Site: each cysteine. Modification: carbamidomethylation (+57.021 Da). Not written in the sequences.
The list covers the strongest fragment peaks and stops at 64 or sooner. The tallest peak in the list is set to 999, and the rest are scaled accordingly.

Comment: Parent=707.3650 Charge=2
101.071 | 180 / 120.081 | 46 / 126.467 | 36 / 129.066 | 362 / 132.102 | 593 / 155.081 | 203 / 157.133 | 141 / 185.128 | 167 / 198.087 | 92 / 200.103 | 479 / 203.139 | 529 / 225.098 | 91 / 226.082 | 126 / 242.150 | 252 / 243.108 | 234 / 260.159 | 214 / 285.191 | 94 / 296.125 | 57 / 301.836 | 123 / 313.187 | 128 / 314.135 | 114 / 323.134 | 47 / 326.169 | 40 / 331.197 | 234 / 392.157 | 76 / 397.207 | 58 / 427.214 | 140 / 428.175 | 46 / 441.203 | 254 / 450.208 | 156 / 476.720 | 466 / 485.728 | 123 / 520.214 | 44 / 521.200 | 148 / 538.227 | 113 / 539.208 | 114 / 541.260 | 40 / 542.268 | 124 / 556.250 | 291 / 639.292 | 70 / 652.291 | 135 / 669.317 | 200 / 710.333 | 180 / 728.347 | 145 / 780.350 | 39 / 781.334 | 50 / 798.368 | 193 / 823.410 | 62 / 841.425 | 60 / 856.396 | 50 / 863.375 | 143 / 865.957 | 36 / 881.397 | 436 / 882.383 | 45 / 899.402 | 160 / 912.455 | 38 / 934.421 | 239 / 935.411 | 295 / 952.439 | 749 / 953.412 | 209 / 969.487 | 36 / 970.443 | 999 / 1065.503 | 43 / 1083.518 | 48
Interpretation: QNPSELETAIAGAL, very high, 99%
Modified residues: none
Elemental formula: C60H100N16O23
Monoisotopic mass: 1412.7147 Da
Precursor error: +0.5 ppm
Intensity explained: 65%
Cleavages seen: 9 of 13
Protein: 40S ribosomal protein S7 (SMACR_06672, A0A8S8ZP33)
Assigned peaks: 101.071 is a1, 129.066 is int(AG), 132.102 is y1, 185.128 is y2-H2O, 200.103 is int(AGA), 203.139 is y2, 225.098 is b2-H2O, 226.082 is b2-NH3, 242.150 is y3-H2O, 243.108 is b2, 260.159 is y3, 296.125 is int(PSE-H2O), 313.187 is y4-H2O, 314.135 is int(PSE), 323.134 is b3-NH3, 331.197 is y4, 427.214 is int(PSEL), 428.175 is int(NPSE), 538.227 is b5-H2O, 539.208 is b5-NH3, 652.291 is b6-NH3, 669.317 is b6, 780.350 is b7-H2O, 781.334 is b7-NH3, 798.368 is b7, 881.397 is b8-H2O, 882.383 is b8-NH3, 899.402 is b8, 952.439 is b9-H2O, 953.412 is b9-NH3, 970.443 is b9, 1083.518 is b10

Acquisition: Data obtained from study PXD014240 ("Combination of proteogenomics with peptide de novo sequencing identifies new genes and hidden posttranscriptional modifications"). This one is from Sordaria macrospora. Experimental condition: strain: R19027 (wild type); genotype: wild type; genome: PRJNA391581; material: mycelium; time: 7 days; medium: BMM liquid medium; method: trypsin digestion, pH 8. Proteolytic enzyme: trypsin.